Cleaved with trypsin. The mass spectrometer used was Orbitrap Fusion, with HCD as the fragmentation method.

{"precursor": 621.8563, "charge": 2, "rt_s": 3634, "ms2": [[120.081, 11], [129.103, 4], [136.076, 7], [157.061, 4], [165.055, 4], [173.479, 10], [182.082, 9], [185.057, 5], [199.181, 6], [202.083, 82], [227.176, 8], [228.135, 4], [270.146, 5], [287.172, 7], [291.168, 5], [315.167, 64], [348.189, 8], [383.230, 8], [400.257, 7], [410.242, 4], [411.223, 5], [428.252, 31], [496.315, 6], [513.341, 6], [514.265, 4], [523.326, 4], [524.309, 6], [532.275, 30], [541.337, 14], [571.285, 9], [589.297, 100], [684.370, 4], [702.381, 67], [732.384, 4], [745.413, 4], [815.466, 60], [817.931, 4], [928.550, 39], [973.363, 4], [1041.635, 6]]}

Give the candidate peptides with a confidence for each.
SNILLIGPSGSGK
How sure: 99%

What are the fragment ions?
y1-H2O 129.103 | b2-NH3 185.057 | internal IL-CO 199.181 | b2 202.083 | internal IL 227.176 | internal NI 228.135 | a3 287.172 | y3 291.168 | b3 315.167 | y4 348.189 | a4 400.257 | b4-H2O 410.242 | b4-NH3 411.223 | b4 428.252 | a5 513.341 | y6-H2O 514.265 | b5-H2O 523.326 | b5-NH3 524.309 | y6 532.275 | b5 541.337 | y7-H2O 571.285 | y7 589.297 | y8-H2O 684.370 | y8 702.381 | y9 815.466 | y10 928.550 | y11 1041.635

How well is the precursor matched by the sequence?
Theoretical m/z 621.8563; mass error +0.1 ppm.

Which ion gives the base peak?
m/z 589.297 represents y7, namely the last 7 residues (GPSGSGK), charge 1+.

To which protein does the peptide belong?
ATP-dependent Clp protease ATP-binding subunit ClpX (clpX, Q72CE7), residues 111 to 123.